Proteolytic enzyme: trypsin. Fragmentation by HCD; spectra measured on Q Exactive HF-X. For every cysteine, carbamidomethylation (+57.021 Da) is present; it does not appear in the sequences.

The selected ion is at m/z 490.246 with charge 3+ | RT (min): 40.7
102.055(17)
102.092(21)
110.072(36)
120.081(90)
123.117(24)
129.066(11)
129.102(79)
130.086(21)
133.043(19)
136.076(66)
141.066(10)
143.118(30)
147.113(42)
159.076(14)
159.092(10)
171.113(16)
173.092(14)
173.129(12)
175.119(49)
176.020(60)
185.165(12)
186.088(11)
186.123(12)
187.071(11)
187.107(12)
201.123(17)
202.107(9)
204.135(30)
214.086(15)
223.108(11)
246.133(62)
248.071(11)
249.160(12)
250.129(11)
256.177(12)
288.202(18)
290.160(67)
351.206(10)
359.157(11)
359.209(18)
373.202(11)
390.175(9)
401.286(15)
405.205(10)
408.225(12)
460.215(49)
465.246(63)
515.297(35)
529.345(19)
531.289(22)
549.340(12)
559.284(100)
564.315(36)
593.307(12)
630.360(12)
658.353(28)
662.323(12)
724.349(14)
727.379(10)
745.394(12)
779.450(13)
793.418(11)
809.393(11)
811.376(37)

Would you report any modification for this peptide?
No, nothing to report.

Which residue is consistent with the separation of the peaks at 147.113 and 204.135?
Gap 57.022: glycine (G), residue mass 57.021.

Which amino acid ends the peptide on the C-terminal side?
Lysine, written K.

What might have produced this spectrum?
RSDTVVSCVGGFGK (99%)

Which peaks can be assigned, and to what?
559.284 b5, 120.081 Imm-F, 129.102 y1-H2O, 465.246 y5, 460.215 b4, 147.113 y1, 811.376 y8, 564.315 y6, 204.135 y2, 658.353 b6, 531.289 a5, 130.086 y1-NH3, 133.043 Imm-C(cam), 724.349 y7, 408.225 y4, 186.123 y2-H2O, 630.360 a6, 745.394 b7, 187.107 y2-NH3, 727.379 b7-H2O, 351.206 y3

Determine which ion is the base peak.
The signal at m/z 559.284 corresponds to b5, namely the first 5 residues (RSDTV), charge 1+.

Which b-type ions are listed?
b4, b5, b6 and b7.

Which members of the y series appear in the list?
y1, y2, y3, y4, y5, y6, y7 and y8.